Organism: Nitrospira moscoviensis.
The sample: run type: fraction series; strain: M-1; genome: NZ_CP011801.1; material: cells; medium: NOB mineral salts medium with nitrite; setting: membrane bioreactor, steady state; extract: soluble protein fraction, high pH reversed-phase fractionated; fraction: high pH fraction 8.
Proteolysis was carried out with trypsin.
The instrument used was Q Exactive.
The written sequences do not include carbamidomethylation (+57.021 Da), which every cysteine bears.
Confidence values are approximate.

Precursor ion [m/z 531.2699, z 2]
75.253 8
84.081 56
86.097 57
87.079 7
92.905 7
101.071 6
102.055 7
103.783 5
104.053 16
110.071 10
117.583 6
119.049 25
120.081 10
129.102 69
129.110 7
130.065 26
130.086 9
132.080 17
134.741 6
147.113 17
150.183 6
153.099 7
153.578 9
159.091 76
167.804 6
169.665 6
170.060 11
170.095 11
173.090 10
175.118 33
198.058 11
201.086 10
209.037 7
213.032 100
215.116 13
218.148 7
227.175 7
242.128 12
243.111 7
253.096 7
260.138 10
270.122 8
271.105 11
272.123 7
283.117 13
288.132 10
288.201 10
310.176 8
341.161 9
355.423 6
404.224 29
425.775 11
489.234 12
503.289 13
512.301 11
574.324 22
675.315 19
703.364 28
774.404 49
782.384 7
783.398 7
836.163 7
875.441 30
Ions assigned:
102.055,E immonium
159.091,W immonium
175.118,y1+
260.138,a2+
270.122,b2-H2O+
272.123,int AEA
288.132,b2+
341.161,b3-H2O+
404.224,y4+
503.289,y5+
574.324,y6+
703.364,y7+
774.404,y8+
875.441,y9+
Candidates, best first:
- WTAEAVGTAR	0.99
Modifications: none | Elemental formula: C46H72N14O15 | Precursor mass error: -4.6 ppm | Bonds covered: 7 of 9 | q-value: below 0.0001 | Source protein: Anhydro-N-acetylmuramic acid kinase (anmK, A0A0K2G7A3) | Location: 286-295 | Protein's organism: Nitrospira moscoviensis | Stretches of unproven order: G7-A9